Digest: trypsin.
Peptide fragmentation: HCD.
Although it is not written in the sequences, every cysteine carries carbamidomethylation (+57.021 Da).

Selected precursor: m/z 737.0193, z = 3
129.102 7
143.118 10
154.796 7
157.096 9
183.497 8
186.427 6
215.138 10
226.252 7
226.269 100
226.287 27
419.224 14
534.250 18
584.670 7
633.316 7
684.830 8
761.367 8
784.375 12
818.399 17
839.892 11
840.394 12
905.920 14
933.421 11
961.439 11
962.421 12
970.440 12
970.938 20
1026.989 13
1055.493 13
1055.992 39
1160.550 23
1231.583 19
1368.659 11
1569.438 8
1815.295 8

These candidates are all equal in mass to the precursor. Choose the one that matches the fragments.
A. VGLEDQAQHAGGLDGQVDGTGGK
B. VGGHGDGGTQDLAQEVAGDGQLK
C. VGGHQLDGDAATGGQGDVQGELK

Which one? A, VGLEDQAQHAGGLDGQVDGTGGK. Count of matched b and y ions: 16 for A, 3 for B and 3 for C.

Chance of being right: 0.99
Peaks accounted for: a2 129.102 | b2 157.096 | y5 419.224 | y6 534.250 | y7 633.316 | y15^2 684.830 | y8 761.367 | y17^2 784.375 | y9 818.399 | y18-17^2 839.892 | y18-17^2+i 840.394 | y19^2 905.920 | y10 933.421 | b9-17 961.439 | y20^2 970.440 | y20^2+i 970.938 | y21^2 1026.989 | y22^2 1055.493 | y13 1160.550 | y14 1231.583 | y15 1368.659